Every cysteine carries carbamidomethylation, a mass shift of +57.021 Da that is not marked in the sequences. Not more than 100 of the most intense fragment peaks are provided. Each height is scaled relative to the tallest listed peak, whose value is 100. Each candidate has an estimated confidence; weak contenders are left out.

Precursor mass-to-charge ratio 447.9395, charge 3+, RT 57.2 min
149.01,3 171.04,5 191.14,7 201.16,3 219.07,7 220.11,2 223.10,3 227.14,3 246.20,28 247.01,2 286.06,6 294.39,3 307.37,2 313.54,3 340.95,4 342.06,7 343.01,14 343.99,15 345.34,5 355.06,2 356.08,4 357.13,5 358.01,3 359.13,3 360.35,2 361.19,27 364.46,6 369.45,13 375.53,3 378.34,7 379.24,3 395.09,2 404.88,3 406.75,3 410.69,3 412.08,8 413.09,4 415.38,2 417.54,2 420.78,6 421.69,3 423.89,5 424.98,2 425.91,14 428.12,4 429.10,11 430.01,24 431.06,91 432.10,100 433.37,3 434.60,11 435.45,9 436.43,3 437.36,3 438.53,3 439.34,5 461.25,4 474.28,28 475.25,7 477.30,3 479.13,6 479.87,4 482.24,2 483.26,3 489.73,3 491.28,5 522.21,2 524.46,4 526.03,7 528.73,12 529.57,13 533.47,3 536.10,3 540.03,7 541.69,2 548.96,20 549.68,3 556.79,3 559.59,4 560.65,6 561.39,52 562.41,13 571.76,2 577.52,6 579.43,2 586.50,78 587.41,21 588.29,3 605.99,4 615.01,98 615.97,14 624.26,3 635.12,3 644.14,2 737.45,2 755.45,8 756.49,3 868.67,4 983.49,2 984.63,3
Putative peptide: LGDVRLTLLDAR, 99%
Molecular formula: C58H104N18O18
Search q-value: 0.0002
Neutral mass: 1340.797 Da
Order taken from the database: V4-T7, A11-R12
Interpreted peaks: b2 (171.04) | y2 (246.20) | b3 (286.06) | y3 (361.19) | b7-H2O 2+ (369.45) | b8-H2O 2+ (425.91) | b8 2+ (434.60) | y4 (474.28) | y4 isotope (475.25) | y9 2+ (528.73) | b10 2+ (548.96) | y10 2+ (586.50) | y5 (587.41) | y5 isotope (588.29) | y11 2+ (615.01) | b7 (755.45) | b7 isotope (756.49)

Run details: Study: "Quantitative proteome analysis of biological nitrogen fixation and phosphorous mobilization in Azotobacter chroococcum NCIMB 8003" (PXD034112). Experimental condition: organism: Azotobacter chroococcum; strain: NCIMB 8003; material: cells. Peptides were produced with trypsin as the protease. MS instrument: Orbitrap Fusion | fragmentation: CID. Fragment m/z values are accurate only to about 0.5.